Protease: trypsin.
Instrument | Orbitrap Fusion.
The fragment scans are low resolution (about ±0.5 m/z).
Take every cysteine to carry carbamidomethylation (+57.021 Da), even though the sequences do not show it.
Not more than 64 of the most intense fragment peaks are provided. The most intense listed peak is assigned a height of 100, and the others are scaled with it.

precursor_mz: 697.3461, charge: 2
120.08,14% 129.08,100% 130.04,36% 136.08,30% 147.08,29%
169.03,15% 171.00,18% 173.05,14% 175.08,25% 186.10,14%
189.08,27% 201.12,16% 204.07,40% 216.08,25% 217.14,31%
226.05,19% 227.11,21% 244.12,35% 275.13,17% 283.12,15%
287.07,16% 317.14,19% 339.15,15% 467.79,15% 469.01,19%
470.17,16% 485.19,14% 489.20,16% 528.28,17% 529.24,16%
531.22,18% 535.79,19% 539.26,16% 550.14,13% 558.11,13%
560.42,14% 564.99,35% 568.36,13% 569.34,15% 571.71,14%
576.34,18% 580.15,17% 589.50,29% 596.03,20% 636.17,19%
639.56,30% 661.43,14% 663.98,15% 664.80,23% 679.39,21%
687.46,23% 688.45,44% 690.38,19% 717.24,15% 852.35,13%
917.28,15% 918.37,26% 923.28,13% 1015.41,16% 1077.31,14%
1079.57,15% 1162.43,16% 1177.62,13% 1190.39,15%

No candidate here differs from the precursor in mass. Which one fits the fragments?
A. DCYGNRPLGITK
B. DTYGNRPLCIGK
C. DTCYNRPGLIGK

Candidate B, DTYGNRPLCIGK.

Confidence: probable, 95%
Fragment assignments:
* 147.08 = y1
* 204.07 = y2
* 317.14 = y3
* 687.46 = y6
* 1177.62 = y10
* 589.50 = y10²⁺
* 217.14 = b2
* 917.28 = b8
* 1077.31 = b9
* 1190.39 = b10
* 129.08 = y1-H2O
* 186.10 = y2-H2O
* 189.08 = a2
* 688.45 = precursor-H2O²⁺
* 136.08 = Imm-Y